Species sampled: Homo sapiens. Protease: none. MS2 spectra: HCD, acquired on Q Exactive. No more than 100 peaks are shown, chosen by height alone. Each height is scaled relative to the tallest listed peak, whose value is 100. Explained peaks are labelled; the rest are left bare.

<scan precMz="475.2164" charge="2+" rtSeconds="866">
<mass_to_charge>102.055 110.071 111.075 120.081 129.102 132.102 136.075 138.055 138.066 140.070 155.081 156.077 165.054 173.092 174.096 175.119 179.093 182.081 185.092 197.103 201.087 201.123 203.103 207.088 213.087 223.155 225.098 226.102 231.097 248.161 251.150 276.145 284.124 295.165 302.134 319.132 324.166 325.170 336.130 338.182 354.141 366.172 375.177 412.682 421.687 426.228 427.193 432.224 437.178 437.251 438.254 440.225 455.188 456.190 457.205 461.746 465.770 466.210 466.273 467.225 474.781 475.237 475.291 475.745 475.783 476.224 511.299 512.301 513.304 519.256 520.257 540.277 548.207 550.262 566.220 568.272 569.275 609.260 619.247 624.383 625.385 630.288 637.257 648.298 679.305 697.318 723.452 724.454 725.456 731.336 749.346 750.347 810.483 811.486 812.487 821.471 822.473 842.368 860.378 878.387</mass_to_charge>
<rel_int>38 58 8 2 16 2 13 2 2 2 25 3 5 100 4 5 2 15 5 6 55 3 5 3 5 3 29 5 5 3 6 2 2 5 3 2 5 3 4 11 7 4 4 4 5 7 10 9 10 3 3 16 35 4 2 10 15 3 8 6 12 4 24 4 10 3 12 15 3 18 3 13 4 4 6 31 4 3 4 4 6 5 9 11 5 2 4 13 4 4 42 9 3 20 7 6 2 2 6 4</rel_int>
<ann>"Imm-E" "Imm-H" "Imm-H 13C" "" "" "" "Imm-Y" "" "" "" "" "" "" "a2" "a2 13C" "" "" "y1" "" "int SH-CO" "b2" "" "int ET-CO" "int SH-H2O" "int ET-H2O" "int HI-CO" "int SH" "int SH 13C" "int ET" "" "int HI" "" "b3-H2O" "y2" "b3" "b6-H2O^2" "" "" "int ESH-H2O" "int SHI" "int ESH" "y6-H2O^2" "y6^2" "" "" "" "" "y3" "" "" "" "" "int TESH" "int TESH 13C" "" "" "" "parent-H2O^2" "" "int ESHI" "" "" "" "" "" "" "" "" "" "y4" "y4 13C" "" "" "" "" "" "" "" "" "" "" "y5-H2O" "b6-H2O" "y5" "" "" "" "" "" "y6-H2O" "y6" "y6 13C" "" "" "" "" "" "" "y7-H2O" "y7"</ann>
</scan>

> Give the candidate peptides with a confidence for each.
AETESHIY (confidence 0.99)

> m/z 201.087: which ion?
The peak at m/z 201.087 belongs to b2, i.e. the first 2 residues (AE), charge 1+.

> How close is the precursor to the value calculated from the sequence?
-0.7 ppm, based on a calculated m/z of 475.2167.